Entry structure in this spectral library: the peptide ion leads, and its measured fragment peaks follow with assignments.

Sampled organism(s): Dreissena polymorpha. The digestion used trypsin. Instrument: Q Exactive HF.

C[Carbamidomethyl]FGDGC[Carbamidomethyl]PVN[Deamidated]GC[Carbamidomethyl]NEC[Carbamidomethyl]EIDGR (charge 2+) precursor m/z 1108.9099
1324.488:100% (y11)
1520.609:87% (y13)
1209.461:76% (y10)
232.140:75% (y2)
280.111:53% (a2)
204.087:51%
168.065:35%
347.166:26% (y3)
480.154:26% (b4)
554.203:24%
1522.586:24%
308.107:21% (b2)
749.324:20% (y6)
186.076:20%
1909.879:19%
760.808:15% (y13 2+)
365.129:15% (b3)
460.250:14% (y4)
537.174:14% (b5)
169.133:14% (int(PV-CO))
1307.464:14% (y11-NH3)
992.400:11% (y8)
589.292:11% (y5)
218.102:10%
1289.479:10%
1503.592:10% (y13-NH3)
175.118:10% (y1)
1737.643:10% (y15)
357.158:9% (int(C[Carbamidomethyl]PV))
1152.438:9% (y9)
1502.599:9% (y13-H2O)
1423.543:9% (y12)
697.204:9% (b6)
1910.817:8%
536.190:8%
229.093:8%
519.163:8% (b5-H2O)
1306.473:8% (y11-H2O)
390.107:7% (int(GDGC[Carbamidomethyl]))
263.084:7%
955.446:7%
380.153:7%
878.365:7% (y7)
446.170:6%
394.171:6%
679.195:6% (b6-H2O)
588.187:6%
197.129:5% (int(PV))
287.079:4%
218.059:4% (int(GC[Carbamidomethyl]))
333.085:3% (int(DGC[Carbamidomethyl]))
247.104:3%
230.077:3% (int(GDG))
1192.453:3% (y10-H2O M+1)
463.133:3%
369.173:3% (int(PVN[Deamidated]G))
520.158:3%
606.194:3%
1290.457:3%
1740.682:3%
2112.907:3%
669.211:3% (a6)
257.091:3%
462.146:3% (b4-H2O)
1680.660:3%
1193.432:3%
1061.366:3%
217.097:2%
428.157:2%
1191.441:2% (y10-H2O)
378.089:2%
189.102:2%
312.154:2% (int(PVN[Deamidated]))
291.079:2%
509.176:2%
550.139:2%
1174.451:2%
1852.696:2% (y16)
1280.488:2%
304.936:2%
608.253:2%
178.066:2%
525.154:2%
190.082:2%
492.155:2%
Match probability: 0.99